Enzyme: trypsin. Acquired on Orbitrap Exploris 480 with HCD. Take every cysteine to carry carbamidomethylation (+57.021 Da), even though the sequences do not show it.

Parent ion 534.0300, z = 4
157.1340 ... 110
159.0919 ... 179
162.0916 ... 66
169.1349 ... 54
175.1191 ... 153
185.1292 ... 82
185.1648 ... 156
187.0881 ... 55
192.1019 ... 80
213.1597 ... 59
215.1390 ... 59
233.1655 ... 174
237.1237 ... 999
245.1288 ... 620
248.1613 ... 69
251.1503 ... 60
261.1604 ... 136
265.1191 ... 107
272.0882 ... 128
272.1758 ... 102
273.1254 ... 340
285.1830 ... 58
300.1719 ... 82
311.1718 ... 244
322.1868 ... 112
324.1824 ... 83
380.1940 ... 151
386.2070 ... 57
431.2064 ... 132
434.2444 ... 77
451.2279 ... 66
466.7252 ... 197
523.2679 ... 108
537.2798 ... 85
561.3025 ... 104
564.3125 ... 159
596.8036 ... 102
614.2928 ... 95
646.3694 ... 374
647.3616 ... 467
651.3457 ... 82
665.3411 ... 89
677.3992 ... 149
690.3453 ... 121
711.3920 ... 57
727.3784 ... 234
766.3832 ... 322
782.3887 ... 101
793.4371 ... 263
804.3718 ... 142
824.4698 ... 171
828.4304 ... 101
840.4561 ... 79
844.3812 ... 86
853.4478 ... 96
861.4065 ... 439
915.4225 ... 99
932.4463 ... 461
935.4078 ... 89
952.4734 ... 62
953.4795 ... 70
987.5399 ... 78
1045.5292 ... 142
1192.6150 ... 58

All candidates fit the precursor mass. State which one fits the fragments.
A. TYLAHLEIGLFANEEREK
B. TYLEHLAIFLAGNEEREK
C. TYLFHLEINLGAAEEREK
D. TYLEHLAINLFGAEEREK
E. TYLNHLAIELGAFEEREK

Which one? B, TYLEHLAIFLAGNEEREK. b and y ions matched in the spectrum: 7 for A, 12 for B, 4 for C, 6 for D and 3 for E.

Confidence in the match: confident, 99%
Ions assigned: 561.3025 [y4], 690.3453 [y5], 861.4065 [y7], 431.2064 [y7++], 932.4463 [y8], 466.7252 [y8++], 1045.5292 [y9], 523.2679 [y9++], 1192.6150 [y10], 596.8036 [y10++], 265.1191 [b2], 828.4304 [b7], 844.3812 [y7-NH3], 915.4225 [y8-NH3], 237.1237 [a2], 322.1868 [internal-HLA], 380.1940 [internal-LEH], 451.2279 [internal-EHLA]